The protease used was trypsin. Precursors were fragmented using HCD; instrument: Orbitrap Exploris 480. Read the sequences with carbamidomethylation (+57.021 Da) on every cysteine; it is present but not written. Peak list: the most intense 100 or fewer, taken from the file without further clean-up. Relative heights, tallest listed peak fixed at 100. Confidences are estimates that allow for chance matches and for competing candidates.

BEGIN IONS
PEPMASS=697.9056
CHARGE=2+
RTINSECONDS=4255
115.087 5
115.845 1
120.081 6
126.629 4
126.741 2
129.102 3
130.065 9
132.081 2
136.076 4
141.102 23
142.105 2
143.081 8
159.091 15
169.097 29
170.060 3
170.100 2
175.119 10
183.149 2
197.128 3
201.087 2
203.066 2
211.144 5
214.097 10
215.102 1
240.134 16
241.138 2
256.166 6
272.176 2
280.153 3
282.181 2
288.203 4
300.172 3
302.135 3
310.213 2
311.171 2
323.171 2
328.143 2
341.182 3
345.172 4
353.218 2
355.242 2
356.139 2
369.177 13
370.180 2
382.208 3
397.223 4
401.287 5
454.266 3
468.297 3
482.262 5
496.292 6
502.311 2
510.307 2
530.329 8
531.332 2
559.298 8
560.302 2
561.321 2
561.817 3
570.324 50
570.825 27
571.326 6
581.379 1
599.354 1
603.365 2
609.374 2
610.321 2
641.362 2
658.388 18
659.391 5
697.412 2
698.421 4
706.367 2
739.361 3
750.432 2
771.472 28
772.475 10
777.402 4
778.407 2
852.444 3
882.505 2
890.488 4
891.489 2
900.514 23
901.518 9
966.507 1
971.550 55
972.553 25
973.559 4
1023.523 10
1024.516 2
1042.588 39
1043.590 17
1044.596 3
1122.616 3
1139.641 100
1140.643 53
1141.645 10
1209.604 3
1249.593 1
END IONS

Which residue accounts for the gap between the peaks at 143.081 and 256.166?
Gap 113.085: leucine or isoleucine (L/I), residue mass 113.084.

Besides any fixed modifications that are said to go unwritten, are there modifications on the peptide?
None to report.

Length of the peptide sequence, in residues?
A total of 13 residues.

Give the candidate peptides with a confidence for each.
  AAIPAAELQELLR, probability 99%

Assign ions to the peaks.
1139.641 y10, 971.550 y8, 1140.643 y10 M+1, 570.324 y10²⁺, 1042.588 y9, 169.097 int(PA), 771.472 y6, 570.825 y10²⁺ M+1, 972.553 y8 M+1, 900.514 y7, 141.102 int(PA-CO), 658.388 y5, 1043.590 y9 M+1, 240.134 int(PAA), 369.177 int(PAAE), 1141.645 y10 M+2, 175.119 y1, 772.475 y6 M+1, 901.518 y7 M+1, 530.329 y4, 143.081 b2, 571.326 y10²⁺ M+2, 256.166 b3, 211.144 int(IP), 401.287 y3, 482.262 int(PAAEL), 659.391 y5 M+1, 115.087 a2, 288.203 y2, 973.559 y8 M+2, 1044.596 y9 M+2, 1122.616 y10-NH3, 610.321 int(PAAELQ), 641.362 y5-NH3, 882.505 y7-H2O, 170.100 int(PA) M+1, 561.321 y10-H2O²⁺, 183.149 int(IP-CO), 370.180 int(PAAE) M+1, 531.332 y4 M+1, 282.181 int(AIP), 201.087 int(AE), 241.138 int(PAA) M+1, 353.218 b4, 142.105 int(PA-CO) M+1

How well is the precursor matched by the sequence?
Computed m/z 697.9037, giving +2.7 ppm error.

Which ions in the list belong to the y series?
y1, y2, y3, y4, y5, y6, y7, y8, y9 and y10.

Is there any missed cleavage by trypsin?
There are none.

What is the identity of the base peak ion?
That's y10 at m/z 1139.641, in other words the last 10 residues (PAAELQELLR), charge 1+.